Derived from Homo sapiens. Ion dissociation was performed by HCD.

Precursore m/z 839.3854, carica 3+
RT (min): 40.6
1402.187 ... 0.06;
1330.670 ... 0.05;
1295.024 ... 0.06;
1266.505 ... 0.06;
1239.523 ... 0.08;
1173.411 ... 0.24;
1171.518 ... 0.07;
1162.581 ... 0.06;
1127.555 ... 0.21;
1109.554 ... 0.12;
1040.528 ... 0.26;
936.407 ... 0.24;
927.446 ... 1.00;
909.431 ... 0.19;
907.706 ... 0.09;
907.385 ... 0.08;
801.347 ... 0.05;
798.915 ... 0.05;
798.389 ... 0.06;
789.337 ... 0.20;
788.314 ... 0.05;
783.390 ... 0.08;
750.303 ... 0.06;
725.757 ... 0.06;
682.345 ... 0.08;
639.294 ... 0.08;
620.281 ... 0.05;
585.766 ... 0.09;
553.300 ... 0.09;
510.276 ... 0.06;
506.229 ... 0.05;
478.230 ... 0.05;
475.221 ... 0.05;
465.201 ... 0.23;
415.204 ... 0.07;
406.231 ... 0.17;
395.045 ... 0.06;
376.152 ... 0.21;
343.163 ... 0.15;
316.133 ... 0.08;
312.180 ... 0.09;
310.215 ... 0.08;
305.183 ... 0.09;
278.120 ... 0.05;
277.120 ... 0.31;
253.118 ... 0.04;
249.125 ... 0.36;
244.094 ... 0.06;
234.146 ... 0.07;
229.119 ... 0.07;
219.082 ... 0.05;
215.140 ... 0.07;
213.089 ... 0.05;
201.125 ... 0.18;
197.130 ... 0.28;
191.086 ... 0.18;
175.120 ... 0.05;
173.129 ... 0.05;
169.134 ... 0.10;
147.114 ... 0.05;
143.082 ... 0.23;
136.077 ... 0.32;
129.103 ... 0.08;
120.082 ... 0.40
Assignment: SMPVITEEEENESLSGTEFTASK with an M+1 precursor (more likely than not, 75%) / SMPVITEEEEN(deam)ESLSGTEFTASK (less likely, 15%)
Source protein: snRNA-activating protein complex subunit 1 (SNAPC1, Q16533); Location: 341-363; Precursor neutral mass: 2515.134 Da (M+1 peak)
Ion assignments (best match): y1 at 147.11; y2 at 234.15; y3 at 305.18; y4 at 406.23; y5 at 553.30; y6 at 682.35; y7 at 783.39; y9 at 927.45; y10 at 1040.53; y11 at 1127.56; b2 at 219.08; b3 at 316.13; b4 at 415.20; y1-H2O at 129.10; y9-H2O at 909.43; y11-H2O at 1109.55; b5-H2O at 510.28; a2 at 191.09; int PVI at 310.22; immonium F at 120.08